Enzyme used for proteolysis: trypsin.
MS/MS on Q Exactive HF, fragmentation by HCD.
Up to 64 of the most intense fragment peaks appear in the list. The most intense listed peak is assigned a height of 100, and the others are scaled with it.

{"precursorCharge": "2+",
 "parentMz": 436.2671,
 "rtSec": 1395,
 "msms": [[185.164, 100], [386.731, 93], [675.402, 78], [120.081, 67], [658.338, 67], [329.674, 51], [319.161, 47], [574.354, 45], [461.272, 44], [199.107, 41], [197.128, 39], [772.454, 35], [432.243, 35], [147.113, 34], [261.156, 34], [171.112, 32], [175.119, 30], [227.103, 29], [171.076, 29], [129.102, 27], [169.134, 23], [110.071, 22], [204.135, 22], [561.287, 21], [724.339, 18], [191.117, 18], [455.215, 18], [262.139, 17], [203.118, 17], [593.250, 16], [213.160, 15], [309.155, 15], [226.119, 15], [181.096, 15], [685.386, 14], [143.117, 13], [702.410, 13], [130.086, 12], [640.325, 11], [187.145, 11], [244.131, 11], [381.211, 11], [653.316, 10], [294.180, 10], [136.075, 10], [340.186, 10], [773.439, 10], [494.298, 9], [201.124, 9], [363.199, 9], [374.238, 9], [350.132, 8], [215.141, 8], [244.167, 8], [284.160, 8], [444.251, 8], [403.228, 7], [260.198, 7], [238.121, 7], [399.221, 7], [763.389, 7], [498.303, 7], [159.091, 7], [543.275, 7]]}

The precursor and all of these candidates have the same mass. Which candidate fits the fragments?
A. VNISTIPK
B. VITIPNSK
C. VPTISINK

(C)

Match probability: 99%
Ion assignments: y1 (147.113), y2 (261.156), y3 (374.238), y4 (461.272), y5 (574.354), y6 (675.402), y7 (772.454), y7++ (386.731), b2 (197.128), y1-H2O (129.102), y1-NH3 (130.086), y2-NH3 (244.131), a2 (169.134), internal PTIS (399.221)